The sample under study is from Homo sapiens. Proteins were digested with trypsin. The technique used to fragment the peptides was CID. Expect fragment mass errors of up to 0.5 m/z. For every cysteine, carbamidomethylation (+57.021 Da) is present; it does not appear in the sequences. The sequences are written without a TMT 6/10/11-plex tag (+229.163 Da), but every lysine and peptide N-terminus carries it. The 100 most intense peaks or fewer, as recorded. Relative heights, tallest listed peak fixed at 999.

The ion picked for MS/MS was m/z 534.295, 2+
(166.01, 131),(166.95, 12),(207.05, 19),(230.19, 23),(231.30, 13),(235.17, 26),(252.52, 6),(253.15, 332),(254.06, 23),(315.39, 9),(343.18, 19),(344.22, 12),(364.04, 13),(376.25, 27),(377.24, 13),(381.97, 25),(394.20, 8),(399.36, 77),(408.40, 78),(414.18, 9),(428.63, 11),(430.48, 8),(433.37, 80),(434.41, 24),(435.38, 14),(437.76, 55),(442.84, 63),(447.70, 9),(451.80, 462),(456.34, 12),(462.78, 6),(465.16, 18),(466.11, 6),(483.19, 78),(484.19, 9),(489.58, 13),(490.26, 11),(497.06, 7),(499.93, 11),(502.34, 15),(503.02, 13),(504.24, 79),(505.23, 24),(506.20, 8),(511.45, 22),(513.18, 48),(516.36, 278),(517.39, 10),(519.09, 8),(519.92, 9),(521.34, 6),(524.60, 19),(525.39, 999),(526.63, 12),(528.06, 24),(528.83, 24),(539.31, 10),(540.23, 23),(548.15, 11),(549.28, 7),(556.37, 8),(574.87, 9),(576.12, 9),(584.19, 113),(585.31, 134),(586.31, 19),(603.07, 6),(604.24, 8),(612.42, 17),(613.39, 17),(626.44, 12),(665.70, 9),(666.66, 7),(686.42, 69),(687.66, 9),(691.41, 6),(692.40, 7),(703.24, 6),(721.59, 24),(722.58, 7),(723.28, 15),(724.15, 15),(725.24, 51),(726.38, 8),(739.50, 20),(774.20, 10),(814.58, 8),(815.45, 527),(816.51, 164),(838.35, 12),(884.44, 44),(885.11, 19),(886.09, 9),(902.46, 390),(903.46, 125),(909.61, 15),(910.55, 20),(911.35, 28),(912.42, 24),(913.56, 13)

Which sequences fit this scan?
LLETESF - 0.99

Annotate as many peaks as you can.
166.01: y1
235.17: y2-H2O
253.15: y2
483.19: y4
484.19: y4 iso1
525.39: prec-H2O²⁺
585.31: b3
586.31: b3 iso1
686.42: b4
725.24: y6
726.38: y6 iso1
815.45: b5
816.51: b5 iso1
884.44: b6-H2O
902.46: b6
903.46: b6 iso1

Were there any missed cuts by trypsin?
Zero missed sites.

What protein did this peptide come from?
Acetyl-CoA carboxylase 1 (ACACA, Q13085), residues 597 to 603; the same sequence is also encoded elsewhere (other genes: 1).